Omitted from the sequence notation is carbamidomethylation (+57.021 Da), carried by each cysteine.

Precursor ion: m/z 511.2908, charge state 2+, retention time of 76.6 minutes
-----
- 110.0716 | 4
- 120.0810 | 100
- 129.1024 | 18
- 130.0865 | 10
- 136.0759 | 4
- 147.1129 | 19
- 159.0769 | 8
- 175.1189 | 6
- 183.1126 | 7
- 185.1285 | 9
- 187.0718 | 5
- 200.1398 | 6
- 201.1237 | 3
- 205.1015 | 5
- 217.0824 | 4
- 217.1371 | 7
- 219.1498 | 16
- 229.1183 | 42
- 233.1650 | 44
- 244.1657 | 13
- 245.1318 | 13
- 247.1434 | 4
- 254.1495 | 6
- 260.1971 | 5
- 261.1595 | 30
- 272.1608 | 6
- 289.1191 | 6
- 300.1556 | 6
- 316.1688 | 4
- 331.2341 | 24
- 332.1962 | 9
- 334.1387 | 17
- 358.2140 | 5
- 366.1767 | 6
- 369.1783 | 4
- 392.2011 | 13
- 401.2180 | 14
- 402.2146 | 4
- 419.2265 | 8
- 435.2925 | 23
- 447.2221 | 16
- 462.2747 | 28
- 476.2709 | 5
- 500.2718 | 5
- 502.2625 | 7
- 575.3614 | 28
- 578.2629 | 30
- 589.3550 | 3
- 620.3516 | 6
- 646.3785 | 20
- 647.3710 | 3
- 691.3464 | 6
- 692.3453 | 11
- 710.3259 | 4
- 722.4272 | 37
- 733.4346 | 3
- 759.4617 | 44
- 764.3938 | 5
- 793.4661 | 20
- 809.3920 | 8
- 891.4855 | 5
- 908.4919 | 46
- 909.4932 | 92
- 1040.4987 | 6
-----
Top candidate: LN[Deamidated]AFLMIAK, high
Calculated monoisotopic mass: 1020.5678 Da
Matched intensity: 60%
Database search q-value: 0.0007
Protein match: Cytosol aminopeptidase (S-Lap7, Q500X4)
Position in protein: 250-258
Taxon: Drosophila melanogaster
Observed mass: 1020.567 Da
Residues whose order the peaks leave open: I7-A8
Ions assigned: 120.08 F immonium, 908.49 y8+, 233.17 int. FL-CO, 229.12 b2+, 722.43 y6+, 261.16 int. FL, 575.36 y5+, 462.27 y4+, 331.23 y3+, 793.47 y7+, 147.11 y1+, 129.10 y1-H2O+, 334.14 int. N[Deamidated]AF, 447.22 b4+, 392.20 int. FLM, 245.13 int. LM, 130.09 y1-NH3+, 185.13 int. IA, 332.20 int. AFL, 159.08 int. N[Deamidated]A-CO, 419.23 a4+, 217.14 int. LM-CO, 300.16 b3+, 272.16 a3+, 200.14 y2-H2O+, 691.35 b6+, 358.21 int. LMI, 187.07 int. N[Deamidated]A, 316.17 int. MIA, 201.12 a2+

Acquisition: The sample derives from Drosophila melanogaster. The sample: strain: w1118; material: sperm from seminal vesicles; time: 7 days old; medium: cornmeal medium. enzyme=trypsin. Data were collected on Q Exactive.